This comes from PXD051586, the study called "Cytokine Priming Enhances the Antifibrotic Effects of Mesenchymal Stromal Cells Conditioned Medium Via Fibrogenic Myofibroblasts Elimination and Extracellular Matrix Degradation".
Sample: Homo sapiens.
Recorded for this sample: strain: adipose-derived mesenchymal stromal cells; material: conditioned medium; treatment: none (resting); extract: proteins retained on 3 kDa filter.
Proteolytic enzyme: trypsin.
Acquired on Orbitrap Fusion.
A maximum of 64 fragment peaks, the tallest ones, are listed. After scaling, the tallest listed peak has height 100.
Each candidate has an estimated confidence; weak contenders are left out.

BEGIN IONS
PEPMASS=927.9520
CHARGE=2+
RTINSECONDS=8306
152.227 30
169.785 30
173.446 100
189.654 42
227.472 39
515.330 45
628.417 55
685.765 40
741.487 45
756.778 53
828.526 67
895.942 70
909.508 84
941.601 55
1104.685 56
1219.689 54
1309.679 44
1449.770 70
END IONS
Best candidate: M(ox)PC(cm)TEDYLSLILNRL 75% / MP(ox)C(cm)TEDYLSLILNRL 25%
From protein: Albumin (ALB, P02769); Taxon: Bos taurus
What each peak is under the best match:
m/z 515.330: y4
m/z 628.417: y5
m/z 741.487: y6
m/z 828.526: y7
m/z 895.942: prec-CH4SO^2
m/z 941.601: y8
m/z 1104.685: y9
m/z 1219.689: y10
m/z 1449.770: y12